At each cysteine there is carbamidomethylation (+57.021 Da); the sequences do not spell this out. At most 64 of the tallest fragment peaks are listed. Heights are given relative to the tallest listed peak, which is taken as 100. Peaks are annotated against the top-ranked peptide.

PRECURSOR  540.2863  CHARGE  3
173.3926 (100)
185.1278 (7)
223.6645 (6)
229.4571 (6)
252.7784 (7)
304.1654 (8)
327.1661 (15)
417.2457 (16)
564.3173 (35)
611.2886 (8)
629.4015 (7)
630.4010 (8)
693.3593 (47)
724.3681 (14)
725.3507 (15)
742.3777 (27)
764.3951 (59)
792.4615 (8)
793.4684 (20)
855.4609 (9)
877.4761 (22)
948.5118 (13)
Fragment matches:
- 304.1654: y2 +ER
- 417.2457: y3 +I
- 564.3173: y4 +F
- 693.3593: y5 +E
- 764.3951: y6 +A
- 877.4761: y7 +L
- 948.5118: y8 +A
- 742.3777: b8
- 855.4609: b9 +L
- 724.3681: b8-H2O
- 725.3507: b8-NH3
- 185.1278: int(AL)
Peptide candidates:
1. LGGDNLTALAEFIER (99%)
Modifications: none
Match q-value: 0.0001
Protein: Gamma-glutamylputrescine oxidoreductase (puuB2, A0A0D8FXG9)
Measured neutral mass: 1617.837 Da
Order taken from the database: L1-T7, E14-R15

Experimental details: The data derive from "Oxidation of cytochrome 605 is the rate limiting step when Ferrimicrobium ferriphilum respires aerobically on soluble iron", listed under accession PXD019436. The sample was taken from Ferrimicrobium acidiphilum DSM 19497. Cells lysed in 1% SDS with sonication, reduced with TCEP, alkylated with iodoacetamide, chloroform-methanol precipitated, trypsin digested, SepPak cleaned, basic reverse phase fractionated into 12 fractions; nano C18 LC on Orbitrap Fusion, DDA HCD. Experimental condition: run type: fraction series; strain: DSM 19497; material: cells; fraction: basic reverse phase fraction 11. Enzyme used for proteolysis: trypsin. Note that the data were acquired on Orbitrap Fusion with HCD fragmentation.